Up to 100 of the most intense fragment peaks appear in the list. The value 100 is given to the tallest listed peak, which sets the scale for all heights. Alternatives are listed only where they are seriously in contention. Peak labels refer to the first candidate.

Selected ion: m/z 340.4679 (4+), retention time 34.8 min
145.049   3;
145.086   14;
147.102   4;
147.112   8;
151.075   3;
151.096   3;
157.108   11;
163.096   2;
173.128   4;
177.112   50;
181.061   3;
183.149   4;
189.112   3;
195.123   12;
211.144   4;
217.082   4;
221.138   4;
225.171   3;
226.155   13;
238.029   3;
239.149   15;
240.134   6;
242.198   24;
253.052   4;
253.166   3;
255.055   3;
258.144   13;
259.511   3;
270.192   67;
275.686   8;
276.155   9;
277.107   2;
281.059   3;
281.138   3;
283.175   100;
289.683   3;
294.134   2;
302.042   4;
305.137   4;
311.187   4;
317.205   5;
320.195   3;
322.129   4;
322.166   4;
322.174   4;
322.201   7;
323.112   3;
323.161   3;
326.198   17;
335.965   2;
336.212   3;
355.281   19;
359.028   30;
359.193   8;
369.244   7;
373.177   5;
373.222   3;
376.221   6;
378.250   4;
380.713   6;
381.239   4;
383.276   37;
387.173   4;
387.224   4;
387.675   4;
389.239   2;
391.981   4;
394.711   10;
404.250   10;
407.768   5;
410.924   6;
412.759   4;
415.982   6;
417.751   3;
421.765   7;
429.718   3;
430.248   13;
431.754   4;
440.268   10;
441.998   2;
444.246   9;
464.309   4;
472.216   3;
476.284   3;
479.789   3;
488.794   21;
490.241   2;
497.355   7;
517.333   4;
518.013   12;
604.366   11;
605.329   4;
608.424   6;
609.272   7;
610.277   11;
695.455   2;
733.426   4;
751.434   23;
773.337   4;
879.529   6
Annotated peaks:
147.112: y1 +K
276.155: y2 +E
404.250: y3 +K
517.333: y4 +L
604.366: y5 +S
751.434: y6 +F
376.221: y6²⁺
879.529: y7 +K
440.268: y7²⁺
488.794: y8²⁺ +P
326.198: y8³⁺
270.192: b2 +RL
383.276: b3 +L
608.424: b5 +PK
378.250: b6²⁺ +F
421.765: b7²⁺ +S
258.144: y2-H2O
387.224: y3-NH3
733.426: y6-H2O
431.754: y7-NH3²⁺
479.789: y8-H2O²⁺
253.166: b2-NH3
369.244: b6-H2O²⁺
412.759: b7-H2O²⁺
242.198: a2
355.281: a3
335.965: parent-H2O⁴⁺
336.212: parent-NH3⁴⁺
373.222: int PKF
476.284: int KFSL
First choice: RLLPKFSLKEK
Match confidence: 0.99
Modified residues: none
Molecular formula: C64H111N17O15
Calculated monoisotopic mass: 1357.8446 Da
Error: -1.5 ppm
Matched intensity: 39%
Cleavages seen: 9 of 10
From protein: Condensin-2 complex subunit D3 (NCAPD3, P42695)
Location: 225-235
Organism: Homo sapiens
Observed mass: 1357.842 Da
Order taken from the database: R1-L2

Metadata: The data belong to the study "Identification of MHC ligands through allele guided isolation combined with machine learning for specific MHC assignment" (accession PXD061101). The sample was sourced from Homo sapiens. The sample: strain: LP-1; material: cell line MHC class I immunopeptides; extract: 20% acetonitrile C18 elution. Which protease was used? None; the peptides were measured undigested. Tandem mass spectra were obtained on Q Exactive by means of HCD fragmentation.